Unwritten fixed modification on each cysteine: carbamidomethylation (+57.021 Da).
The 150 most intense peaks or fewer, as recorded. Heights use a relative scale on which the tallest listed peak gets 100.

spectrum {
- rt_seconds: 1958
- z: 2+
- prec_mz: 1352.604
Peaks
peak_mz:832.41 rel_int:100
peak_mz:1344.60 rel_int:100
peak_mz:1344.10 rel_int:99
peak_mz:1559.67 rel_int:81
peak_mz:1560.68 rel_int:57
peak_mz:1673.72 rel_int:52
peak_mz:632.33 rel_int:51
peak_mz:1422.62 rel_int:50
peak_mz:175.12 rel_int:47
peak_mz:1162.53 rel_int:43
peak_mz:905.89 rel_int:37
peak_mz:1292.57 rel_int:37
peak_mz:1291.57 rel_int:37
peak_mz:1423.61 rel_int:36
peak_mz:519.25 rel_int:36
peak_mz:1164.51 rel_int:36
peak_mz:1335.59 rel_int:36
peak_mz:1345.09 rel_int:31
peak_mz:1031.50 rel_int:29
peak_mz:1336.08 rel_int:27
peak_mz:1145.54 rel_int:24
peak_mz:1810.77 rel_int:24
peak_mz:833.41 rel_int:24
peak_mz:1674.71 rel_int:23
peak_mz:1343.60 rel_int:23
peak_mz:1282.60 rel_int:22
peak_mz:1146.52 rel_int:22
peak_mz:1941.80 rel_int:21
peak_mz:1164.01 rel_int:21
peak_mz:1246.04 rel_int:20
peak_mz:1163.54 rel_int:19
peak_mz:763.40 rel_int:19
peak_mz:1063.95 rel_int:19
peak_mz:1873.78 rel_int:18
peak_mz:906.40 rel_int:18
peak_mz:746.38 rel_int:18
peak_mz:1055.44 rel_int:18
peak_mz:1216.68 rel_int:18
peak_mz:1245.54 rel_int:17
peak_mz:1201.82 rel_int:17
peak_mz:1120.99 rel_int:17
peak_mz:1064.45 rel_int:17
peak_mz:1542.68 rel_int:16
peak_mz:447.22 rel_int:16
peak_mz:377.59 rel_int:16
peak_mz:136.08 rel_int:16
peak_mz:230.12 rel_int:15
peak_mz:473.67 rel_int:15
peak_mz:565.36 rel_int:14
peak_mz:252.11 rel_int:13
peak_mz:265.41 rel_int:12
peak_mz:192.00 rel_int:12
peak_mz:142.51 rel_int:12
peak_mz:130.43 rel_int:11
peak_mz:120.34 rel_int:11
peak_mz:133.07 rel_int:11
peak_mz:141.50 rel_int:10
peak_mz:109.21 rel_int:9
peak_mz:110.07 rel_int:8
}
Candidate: LTYSINAMHNHMETNDAEITNER
Confidence: very strong, 99%
Chemical formula: C111H174N34O41S2
Calculated mass: 2703.2017 Da
Matched intensity: 81%
Measured neutral mass: 2703.193 Da
Stretches of unproven order: L1-T2, S4-I5, N6-A7, T14-D16, A17-E18, T20-E22
Ions assigned:
mz,ion
175.12,y1
519.25,y4
632.33,y5
832.41,y7
1162.53,y10
1291.57,y11
1422.62,y12
1559.67,y13
1673.72,y14
1810.77,y15
905.89,y15^2
1941.80,y16
1063.95,y18^2
1164.01,y20^2
1245.54,y21^2
763.40,b7
1031.50,b9
1145.54,b10
1282.60,b11
1542.68,b13
1055.44,y18-NH3^2
447.22,b4-H2O
1343.60,prec-H2O^2
1344.10,prec-NH3^2
252.11,internal-HN
110.07,imm(H)
136.08,imm(Y)
833.41,y7 isotope
906.40,y15^2 isotope
1064.45,y18^2 isotope
1163.54,y10 isotope
1164.51,y20^2 isotope
1246.04,y21^2 isotope
1292.57,y11 isotope
1344.60,prec-NH3^2 isotope
1345.09,prec-NH3^2 2nd isotope
1423.61,y12 isotope
1560.68,y13 isotope
1674.71,y14 isotope

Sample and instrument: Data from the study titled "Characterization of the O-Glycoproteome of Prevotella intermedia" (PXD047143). Organism(s): Prevotella intermedia ATCC 25611 = DSM 20706. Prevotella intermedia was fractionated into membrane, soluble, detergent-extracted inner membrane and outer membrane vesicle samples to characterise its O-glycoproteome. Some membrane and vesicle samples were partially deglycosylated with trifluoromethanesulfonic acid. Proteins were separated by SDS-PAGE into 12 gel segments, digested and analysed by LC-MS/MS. Sample conditions: strain: ATCC 25611. The sample was digested using trypsin. Note that the instrument was Orbitrap Fusion Lumos.